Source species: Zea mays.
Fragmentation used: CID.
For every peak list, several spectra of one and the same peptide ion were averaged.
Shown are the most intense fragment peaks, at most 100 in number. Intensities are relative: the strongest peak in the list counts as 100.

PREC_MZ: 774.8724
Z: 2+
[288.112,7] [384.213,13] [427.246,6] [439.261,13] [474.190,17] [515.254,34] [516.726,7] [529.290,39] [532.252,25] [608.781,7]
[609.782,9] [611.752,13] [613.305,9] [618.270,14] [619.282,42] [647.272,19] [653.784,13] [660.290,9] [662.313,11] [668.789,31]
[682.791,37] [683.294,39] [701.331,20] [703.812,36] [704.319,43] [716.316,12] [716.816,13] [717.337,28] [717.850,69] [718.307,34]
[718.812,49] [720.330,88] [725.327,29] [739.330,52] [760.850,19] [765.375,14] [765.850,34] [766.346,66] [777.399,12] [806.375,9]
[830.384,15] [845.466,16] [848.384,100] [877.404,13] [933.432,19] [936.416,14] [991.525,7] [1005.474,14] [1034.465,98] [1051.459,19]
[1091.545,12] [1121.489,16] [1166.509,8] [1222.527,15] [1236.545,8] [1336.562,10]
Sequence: VLNGMWQTSGGWGR - confident
Elemental formula: C68H101N21O19S
Explained intensity: 45%
Backbone bonds with an ion: 9 of 13
Labelled peaks: 384.213 = b4, 515.254 = b5, 532.252 = y5, 619.282 = y6, 668.789 = y12(2+), 701.331 = b6, 716.316 = y13-H2O(2+), 716.816 = y13-NH3(2+), 720.330 = y7, 725.327 = y13(2+), 765.850 = p-H2O(2+), 766.346 = p-NH3(2+), 830.384 = y8-H2O, 848.384 = y8, 1034.465 = y9, 1222.527 = y11, 1336.562 = y12